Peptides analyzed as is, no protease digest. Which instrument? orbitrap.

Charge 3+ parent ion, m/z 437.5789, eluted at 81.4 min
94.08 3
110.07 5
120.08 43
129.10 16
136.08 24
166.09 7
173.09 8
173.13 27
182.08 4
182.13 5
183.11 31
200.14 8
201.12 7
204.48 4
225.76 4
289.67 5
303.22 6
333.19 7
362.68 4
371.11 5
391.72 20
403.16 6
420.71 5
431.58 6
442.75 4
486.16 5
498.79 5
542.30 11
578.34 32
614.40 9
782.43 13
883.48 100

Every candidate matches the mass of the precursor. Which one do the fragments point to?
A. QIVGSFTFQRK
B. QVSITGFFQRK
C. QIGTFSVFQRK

B fits best.

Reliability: 0.99
What each peak is: 120.08 imm F; 129.10 y1-H2O; 173.13 internal-SI-CO; 183.11 internal-SI-H2O; 200.14 a2; 201.12 internal-SI; 289.67 y4^2+; 303.22 y2; 391.72 y6^2+; 431.58 precursor-H2O^3+; 498.79 y8^2+; 542.30 y9^2+; 578.34 y4; 782.43 y6; 883.48 y7